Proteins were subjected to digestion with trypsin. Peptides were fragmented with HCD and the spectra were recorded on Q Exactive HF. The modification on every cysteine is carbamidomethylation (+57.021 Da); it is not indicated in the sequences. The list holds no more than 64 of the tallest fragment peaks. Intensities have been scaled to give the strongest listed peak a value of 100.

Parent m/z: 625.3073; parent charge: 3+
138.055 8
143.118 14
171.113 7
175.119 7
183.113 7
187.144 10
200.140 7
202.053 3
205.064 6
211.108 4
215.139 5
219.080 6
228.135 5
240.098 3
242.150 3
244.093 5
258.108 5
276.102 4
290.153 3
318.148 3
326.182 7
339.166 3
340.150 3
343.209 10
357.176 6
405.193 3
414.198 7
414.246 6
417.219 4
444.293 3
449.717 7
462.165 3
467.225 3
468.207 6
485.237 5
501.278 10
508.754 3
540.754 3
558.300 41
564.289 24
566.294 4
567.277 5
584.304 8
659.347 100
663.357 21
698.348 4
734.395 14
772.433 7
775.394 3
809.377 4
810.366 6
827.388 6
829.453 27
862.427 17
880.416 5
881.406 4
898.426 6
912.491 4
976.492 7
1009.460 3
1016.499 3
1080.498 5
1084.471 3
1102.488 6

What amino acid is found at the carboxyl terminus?
Arginine, i.e. R.

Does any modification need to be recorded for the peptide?
Yes, this peptide carries oxidation on M9.

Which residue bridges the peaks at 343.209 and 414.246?
Difference 71.037, in line with alanine (A) (residue mass 71.037).

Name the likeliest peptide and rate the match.
QVEQVNEAM[Oxidation]GITGSAPAR [99%]

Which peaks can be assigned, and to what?
659.347 (y7); 558.300 (y6); 829.453 (y9); 143.118 (internal GI-28); 343.209 (y3); 501.278 (y5); 187.144 (internal IT-28); 584.304 (b5); 200.140 (a2); 976.492 (y10); 414.198 (internal VNEA); 171.113 (internal GI); 326.182 (y3-17); 772.433 (y8); 175.119 (y1); 219.080 (internal AM[Oxidation]); 1102.488 (b10); 827.388 (b7); 898.426 (b8); 810.366 (b7-17); 468.207 (b4-17); 205.064 (internal M[Oxidation]G); 414.246 (y4); 357.176 (b3); 228.135 (b2); 258.108 (internal EQ); 215.139 (internal IT); 567.277 (b5-17); 244.093 (internal NE); 485.237 (b4); 880.416 (b8-18); 881.406 (b8-17); 809.377 (b7-18); 211.108 (b2-17); 912.491 (y10-64); 276.102 (internal AM[Oxidation]G); 698.348 (b6); 566.294 (b5-18); 318.148 (internal M[Oxidation]GI); 1084.471 (b10-18); 467.225 (b4-18); 240.098 (internal EQ-18); 462.165 (internal NEAM[Oxidation]); 340.150 (b3-17); 339.166 (b3-18)

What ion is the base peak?
That's y7 at m/z 659.347, in other words the last 7 residues (TGSAPAR), charge 1+.